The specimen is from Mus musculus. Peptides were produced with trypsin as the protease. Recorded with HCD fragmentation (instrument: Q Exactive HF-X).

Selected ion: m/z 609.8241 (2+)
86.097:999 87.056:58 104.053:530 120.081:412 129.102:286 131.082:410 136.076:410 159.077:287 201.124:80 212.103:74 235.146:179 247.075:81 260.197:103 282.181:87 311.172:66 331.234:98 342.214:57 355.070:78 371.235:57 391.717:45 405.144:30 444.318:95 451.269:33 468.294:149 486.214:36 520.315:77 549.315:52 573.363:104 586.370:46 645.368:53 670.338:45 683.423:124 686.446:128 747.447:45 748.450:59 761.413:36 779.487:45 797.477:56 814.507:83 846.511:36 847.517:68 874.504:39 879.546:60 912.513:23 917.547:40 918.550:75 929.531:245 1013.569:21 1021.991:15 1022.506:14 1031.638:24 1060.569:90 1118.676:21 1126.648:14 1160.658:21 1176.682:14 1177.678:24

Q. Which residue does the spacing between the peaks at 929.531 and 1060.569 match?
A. The gap is 131.038, which matches methionine (M), residue mass 131.040.

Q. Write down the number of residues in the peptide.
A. 11 amino acid residues.

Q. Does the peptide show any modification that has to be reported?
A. No, none.

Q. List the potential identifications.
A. SAMDQLELALK (near certain)

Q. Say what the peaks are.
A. 86.097 -> immonium L/I, 104.053 -> immonium M, 129.102 -> y1-H2O, 131.082 -> a2, 159.077 -> b2, 247.075 -> int(MD), 260.197 -> y2, 331.234 -> y3, 405.144 -> b4, 444.318 -> y4, 573.363 -> y5, 686.446 -> y6, 797.477 -> y7-NH3, 814.507 -> y7, 912.513 -> y8-NH3, 929.531 -> y8, 1060.569 -> y9

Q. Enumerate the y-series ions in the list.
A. y2, y3, y4, y5, y6, y7, y8 and y9.

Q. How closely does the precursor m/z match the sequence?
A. The mass error is +0.9 ppm, as the calculated m/z is 609.8236.

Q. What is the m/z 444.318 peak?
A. That's y4 at m/z 444.318, in other words the last 4 residues (LALK), charge 1+.